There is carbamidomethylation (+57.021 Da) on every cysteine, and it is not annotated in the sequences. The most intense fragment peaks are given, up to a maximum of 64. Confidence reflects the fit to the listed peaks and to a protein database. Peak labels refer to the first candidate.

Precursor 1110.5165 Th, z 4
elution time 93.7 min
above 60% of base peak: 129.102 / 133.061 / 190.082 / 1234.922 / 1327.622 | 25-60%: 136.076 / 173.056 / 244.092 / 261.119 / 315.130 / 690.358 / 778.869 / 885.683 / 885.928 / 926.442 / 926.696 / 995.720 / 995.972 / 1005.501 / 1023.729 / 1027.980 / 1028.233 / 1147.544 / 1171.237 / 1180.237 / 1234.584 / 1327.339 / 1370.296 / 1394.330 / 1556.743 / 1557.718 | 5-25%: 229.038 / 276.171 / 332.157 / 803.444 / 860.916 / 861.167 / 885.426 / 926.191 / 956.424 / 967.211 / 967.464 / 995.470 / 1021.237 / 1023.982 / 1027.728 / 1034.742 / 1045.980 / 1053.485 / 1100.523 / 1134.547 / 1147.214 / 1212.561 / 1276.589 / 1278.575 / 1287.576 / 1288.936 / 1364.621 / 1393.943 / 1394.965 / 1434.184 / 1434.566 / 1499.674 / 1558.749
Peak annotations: y1 (133.061); Imm-Y (136.076); y2-NH3 (173.056); y2 (190.082); y3-NH3 (244.092); y3 (261.119); b2 (276.171); y4-NH3 (315.130); y4 (332.157); b5 (690.358); b13^2 (778.869); b6 (803.444); b8 (1005.501); b9 (1134.547); b30^3 (1147.214); b30^3 M+1 (1147.544); b31^3 (1180.237); b32^3 (1234.584); b32^3 M+1 (1234.922); b33^3 (1288.936); y27^2 (1499.674); b13 (1556.743)
First choice: KFWEVISDEHGIDPTGSYHGDSDLQLERINVYYNEAAGN
Match probability: 0.90
Other candidates: none
Molecular formula: C196H284N52O67
Calculated mass: 4438.0414 Da
Mass error: -1.0 ppm
Matched intensity: 42%
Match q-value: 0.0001
From protein: Tubulin beta-2A chain (TUBB2A, Q13885)
Position in protein: 19-57
Organism: Homo sapiens
Precursor neutral mass: 4438.037 Da

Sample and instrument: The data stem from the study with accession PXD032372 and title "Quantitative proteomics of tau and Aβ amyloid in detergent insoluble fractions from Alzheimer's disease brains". This one is from Homo sapiens. Sarkosyl-insoluble pellets from frontal cortex of Alzheimer's disease brains were analysed by quantitative proteomics to measure amyloid-beta and tau peptides and their modifications. All runs are from AD brains; there is no control group. The sample: material: frontal cortex; clinical group: Alzheimer's disease. Protease: Lys-N. Spectra were acquired by HCD fragmentation; the instrument was Orbitrap Eclipse.